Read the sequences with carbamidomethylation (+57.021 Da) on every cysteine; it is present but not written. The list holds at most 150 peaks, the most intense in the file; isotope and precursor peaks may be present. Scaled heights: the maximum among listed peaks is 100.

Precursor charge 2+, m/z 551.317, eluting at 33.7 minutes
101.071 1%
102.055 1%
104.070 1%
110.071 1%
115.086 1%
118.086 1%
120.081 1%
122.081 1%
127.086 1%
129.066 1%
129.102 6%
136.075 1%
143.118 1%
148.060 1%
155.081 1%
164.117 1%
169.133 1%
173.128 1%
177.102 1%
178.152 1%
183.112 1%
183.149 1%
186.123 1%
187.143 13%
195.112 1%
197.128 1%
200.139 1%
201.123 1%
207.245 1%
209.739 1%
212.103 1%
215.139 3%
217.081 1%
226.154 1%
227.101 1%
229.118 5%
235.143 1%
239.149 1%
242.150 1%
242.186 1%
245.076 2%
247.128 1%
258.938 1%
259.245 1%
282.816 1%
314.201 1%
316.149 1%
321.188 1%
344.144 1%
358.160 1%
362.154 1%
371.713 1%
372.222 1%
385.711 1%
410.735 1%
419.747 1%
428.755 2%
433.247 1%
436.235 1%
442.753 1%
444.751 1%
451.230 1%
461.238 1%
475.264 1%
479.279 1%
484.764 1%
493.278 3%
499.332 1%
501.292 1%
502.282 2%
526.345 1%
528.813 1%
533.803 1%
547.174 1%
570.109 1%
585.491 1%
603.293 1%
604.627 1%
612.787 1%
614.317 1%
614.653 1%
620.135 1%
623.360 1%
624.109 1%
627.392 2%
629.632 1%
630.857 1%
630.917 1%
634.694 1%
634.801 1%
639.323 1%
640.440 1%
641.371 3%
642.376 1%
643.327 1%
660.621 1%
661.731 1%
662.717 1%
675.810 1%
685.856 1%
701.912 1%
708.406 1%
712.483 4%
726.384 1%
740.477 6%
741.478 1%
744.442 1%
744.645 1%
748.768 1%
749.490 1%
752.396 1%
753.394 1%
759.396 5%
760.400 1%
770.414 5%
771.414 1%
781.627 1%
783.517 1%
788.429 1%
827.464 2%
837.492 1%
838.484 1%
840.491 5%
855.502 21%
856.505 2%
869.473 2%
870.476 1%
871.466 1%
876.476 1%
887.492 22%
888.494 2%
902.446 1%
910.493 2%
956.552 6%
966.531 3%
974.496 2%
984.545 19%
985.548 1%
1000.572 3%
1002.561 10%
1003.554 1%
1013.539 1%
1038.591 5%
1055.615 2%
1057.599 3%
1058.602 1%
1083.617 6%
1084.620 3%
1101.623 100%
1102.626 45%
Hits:
1) TLKRQLDEV [almost certain, 99%]
Elemental formula: C47H84N14O16; Intensity explained: 72%; Backbone bonds with an ion: 8 of 8; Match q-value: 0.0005; Protein match: Cyclic AMP-dependent transcription factor ATF-6 alpha (ATF6, P18850); Measured neutral mass: 1100.619 Da; Order not fixed by the main ion series: none
Assigned peaks: y1 = 118.086; y2 = 247.128; y3 = 362.154; y5 = 603.293; y6 = 759.396; y7 = 887.492; y8 = 1000.572; b2 = 215.139; b4 = 499.332; b5 = 627.392; b5^2+ = 314.201; b6 = 740.477; b7 = 855.502; b8 = 984.545; y2-H2O = 229.118; y3-H2O = 344.144; b2-H2O = 197.128; b7-H2O = 837.492; b8-H2O = 966.531; a2 = 187.143; a6 = 712.483; a8 = 956.552; p = 1101.623; int. LDE = 358.160; int. LKRQ = 526.345; immonium Q = 101.071; immonium E = 102.055; b6 M+1 = 741.478; y6 M+1 = 760.400; b7 M+1 = 856.505; y7 M+1 = 888.494; b8 M+1 = 985.548; p M+1 = 1102.626

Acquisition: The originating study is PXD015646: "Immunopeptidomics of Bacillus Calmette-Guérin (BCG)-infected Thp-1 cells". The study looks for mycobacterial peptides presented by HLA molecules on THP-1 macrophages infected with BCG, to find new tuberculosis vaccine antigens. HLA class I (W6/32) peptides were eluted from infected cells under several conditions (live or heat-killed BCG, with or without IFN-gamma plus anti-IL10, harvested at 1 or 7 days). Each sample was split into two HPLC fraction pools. Sample details: organism: Homo sapiens infected with Mycobacterium bovis BCG; strain: THP-1; material: macrophage-like cells (PMA-differentiated); treatment: infection with BCG-GFP; extract: HLA class I-bound peptides (W6/32 immunoprecipitation); fraction: pooled even HPLC fractions. Undigested sample; no protease applied. The data come from Orbitrap Fusion Lumos.